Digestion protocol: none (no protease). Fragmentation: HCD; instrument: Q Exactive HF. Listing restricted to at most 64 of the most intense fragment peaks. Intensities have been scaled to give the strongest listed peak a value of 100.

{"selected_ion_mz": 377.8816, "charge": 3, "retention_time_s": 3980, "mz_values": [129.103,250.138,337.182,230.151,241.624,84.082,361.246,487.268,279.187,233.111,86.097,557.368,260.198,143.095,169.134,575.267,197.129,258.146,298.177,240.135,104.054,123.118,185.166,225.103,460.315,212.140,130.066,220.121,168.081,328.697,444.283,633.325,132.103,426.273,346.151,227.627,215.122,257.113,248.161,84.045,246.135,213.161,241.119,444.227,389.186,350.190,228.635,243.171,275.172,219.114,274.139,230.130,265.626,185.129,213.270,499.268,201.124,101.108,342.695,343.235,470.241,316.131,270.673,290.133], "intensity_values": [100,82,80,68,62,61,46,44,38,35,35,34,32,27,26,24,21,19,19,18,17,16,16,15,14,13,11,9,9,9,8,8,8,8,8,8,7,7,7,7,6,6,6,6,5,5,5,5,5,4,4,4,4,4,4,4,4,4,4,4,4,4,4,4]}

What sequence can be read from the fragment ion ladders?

The neutral mass of the precursor (m/z 377.8816, 3+) is 1130.623 Da.

y series read C-terminus first; origin at water plus a proton (19.018):
y1 132.103: +113.085 = L/I
y2 260.198: +128.095 = K
y3 361.246: +101.048 = T
y4 460.315: +99.069 = V
y5 557.368: +97.053 = P
The whole peptide (MH+) lies 574.26 above the last y ion, matching an open gap

Here is the b series, read from the N-terminus and starting from a proton (1.007):
b2 258.146: +257.139 = a gap, perhaps E + K, or R + T
b3 444.227: +186.081 = W
b4 575.267: +131.040 = M

So far the sequence reads [gap 257.139]WMPVTKL, with masses in place of the unread parts. Leu and Ile weigh the same, so both are written L.

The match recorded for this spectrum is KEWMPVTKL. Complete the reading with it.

The gap of 257.139 is KE, calculated 257.138.
Total: 1130.616 Da calculated, 1130.623 Da from the precursor.

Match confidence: high
Annotated peaks: 84.045 = imm(E-H2O), 84.082 = imm(K-NH3), 86.097 = imm(L/I), 101.108 = a1, 104.054 = imm(M), 132.103 = y1, 230.151 = a2, 240.135 = b2-H2O, 241.119 = b2-NH3, 243.171 = y2-NH3, 258.146 = b2, 260.198 = y2, 270.673 = y5-NH3^2, 279.187 = y5^2, 298.177 = internal PVT, 343.235 = y3-H2O, 361.246 = y3, 426.273 = internal PVTK, 444.227 = b3, 460.315 = y4, 557.368 = y5, 575.267 = b4